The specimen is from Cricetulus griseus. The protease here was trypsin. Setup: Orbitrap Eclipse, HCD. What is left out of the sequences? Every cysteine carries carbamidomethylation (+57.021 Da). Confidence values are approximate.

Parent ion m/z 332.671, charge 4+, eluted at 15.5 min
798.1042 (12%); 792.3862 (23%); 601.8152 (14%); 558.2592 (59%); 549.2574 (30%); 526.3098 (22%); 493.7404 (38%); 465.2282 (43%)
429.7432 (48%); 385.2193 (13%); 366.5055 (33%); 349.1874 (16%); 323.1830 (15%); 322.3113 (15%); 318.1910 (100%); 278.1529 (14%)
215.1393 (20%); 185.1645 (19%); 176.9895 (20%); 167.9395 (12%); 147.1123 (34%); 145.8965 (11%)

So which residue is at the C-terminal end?
K = lysine.

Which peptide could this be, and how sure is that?
VLEGHAEKDAMK
Confidence in the match: 0.99
Close rivals: none in contention

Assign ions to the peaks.
- 558.2592: y_10++
- 465.2282: y_8++
- 493.7404: y_9++
- 147.1123: y_1
- 549.2574: y_10-H2O++
- 792.3862: y_7
- 185.1645: a_2
- 349.1874: y_3
- 278.1529: y_2

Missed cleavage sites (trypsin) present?
1 missed: after K8.

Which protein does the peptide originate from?
Lupus La protein homolog (Ssb, G3GU92), residues 304 to 315.

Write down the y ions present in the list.
y1, y2, y3, y7, y8, y9 and y10.